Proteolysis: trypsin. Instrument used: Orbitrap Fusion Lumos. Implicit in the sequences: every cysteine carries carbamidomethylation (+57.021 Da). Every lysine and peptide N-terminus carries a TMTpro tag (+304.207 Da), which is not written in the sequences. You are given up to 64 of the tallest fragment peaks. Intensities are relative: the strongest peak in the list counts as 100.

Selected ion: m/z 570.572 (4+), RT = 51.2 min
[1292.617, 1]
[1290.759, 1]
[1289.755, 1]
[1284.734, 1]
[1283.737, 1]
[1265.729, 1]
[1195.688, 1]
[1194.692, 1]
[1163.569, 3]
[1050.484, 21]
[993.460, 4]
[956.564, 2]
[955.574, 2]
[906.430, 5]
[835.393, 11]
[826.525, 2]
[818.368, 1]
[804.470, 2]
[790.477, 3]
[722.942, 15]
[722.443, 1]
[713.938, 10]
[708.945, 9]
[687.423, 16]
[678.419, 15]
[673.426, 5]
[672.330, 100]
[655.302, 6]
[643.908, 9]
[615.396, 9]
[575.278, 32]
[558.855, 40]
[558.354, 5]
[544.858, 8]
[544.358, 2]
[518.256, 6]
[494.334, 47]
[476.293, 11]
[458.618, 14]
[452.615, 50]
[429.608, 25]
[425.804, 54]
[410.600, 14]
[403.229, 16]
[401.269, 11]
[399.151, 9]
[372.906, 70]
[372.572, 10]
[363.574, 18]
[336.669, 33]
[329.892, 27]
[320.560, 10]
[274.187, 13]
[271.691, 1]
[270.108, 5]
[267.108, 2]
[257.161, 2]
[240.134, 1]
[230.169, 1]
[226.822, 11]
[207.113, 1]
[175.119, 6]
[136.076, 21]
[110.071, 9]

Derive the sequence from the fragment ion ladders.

Precursor m/z = 570.572, charge = 4+, neutral mass = 2278.259 Da.

Here is the y series, read from the C-terminus and starting from water plus a proton (19.018):
y1 175.119: +156.101 = R
y2 274.187: +99.068 = V
y3 403.229: +129.042 = E
y4 518.256: +115.027 = D
y5 575.278: +57.022 = G
y6 672.330: +97.052 = P
y7 835.393: +163.063 = Y
y8 906.430: +71.037 = A
y9 993.460: +87.030 = S
y10 1050.484: +57.024 = G
y11 1163.569: +113.085 = L/I
y12 1292.617: +129.048 = E
Delta mass, final y ion to intact peptide (MH+): 986.65 = an unassigned stretch

Partial sequence: <gap 986.65>ELGSAYPGDEVR. L stands for leucine or isoleucine, which have the same mass.

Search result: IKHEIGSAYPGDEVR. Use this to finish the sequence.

- [TMTpro]-IK[TMTpro]H: calculated 986.652, observed 986.65
Its calculated mass is 2278.257 Da, and the precursor gives 2278.259.

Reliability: 99%
Peaks accounted for: 110.071 (Imm-H), 136.076 (Imm-Y), 175.119 (y(1)), 257.161 (y(2)-NH3), 267.108 (internal HE), 270.108 (internal PGD), 274.187 (y(2)), 329.892 (b(3) 3+), 336.669 (y(6) 2+), 372.906 (b(4) 3+), 399.151 (internal PGDE), 403.229 (y(3)), 410.600 (b(5) 3+), 425.804 (b(2) 2+), 429.608 (b(6) 3+), 458.618 (b(7) 3+), 494.334 (b(3) 2+), 518.256 (y(4)), 558.855 (b(4) 2+), 575.278 (y(5)), 615.396 (b(5) 2+), 643.908 (b(6) 2+), 655.302 (y(6)-NH3), 672.330 (y(6)), 678.419 (b(7)-H2O 2+), 687.423 (b(7) 2+), 713.938 (b(8)-H2O 2+), 722.942 (b(8) 2+), 804.470 (b(9) 2+), 818.368 (y(7)-NH3), 835.393 (y(7)), 906.430 (y(8)), 993.460 (y(9)), 1050.484 (y(10)), 1163.569 (y(11)), 1292.617 (y(12))